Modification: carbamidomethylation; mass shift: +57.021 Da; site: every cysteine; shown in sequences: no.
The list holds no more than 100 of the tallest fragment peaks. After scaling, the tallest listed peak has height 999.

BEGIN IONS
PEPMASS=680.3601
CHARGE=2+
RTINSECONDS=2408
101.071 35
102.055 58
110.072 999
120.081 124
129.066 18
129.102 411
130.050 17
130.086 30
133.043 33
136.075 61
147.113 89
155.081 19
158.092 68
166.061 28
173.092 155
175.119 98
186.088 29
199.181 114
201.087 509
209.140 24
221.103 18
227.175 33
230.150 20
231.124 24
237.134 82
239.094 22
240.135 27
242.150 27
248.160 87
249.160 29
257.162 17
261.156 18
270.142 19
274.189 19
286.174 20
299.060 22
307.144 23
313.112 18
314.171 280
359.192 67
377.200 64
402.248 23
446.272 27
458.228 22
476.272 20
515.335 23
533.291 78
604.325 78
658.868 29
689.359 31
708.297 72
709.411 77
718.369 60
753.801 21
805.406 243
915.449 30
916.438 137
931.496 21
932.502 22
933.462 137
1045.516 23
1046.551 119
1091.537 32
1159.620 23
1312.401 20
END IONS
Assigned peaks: 101.071 immonium Q, 102.055 immonium E, 129.066 int AG, 129.102 y1-H2O, 130.086 y1-NH3, 147.113 y1, 158.092 int NA-CO, 173.092 a2, 186.088 int NA, 199.181 int LL-CO, 201.087 b2, 227.175 int LL, 230.150 y2-H2O, 242.150 int LQ, 248.160 y2, 286.174 a3, 314.171 b3, 359.192 y3-H2O, 377.200 y3, 458.228 y9-H2O 2+, 476.272 y4, 533.291 y5, 604.325 y6, 718.369 y7, 805.406 y8, 915.449 y9-H2O, 916.438 y9-NH3, 933.462 y9, 1046.551 y10, 1159.620 y11
Proposed sequence: AELLQSNAGVETK [70%]; else AELIQSNAGVETK [25%]
Observed mass: 1358.706 Da

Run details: The sample under study is from Dreissena polymorpha. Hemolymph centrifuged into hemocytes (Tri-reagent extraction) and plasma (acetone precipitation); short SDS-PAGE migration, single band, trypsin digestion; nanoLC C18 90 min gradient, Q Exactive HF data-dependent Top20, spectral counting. Enzyme used for proteolysis: trypsin. Source instrument: Q Exactive HF.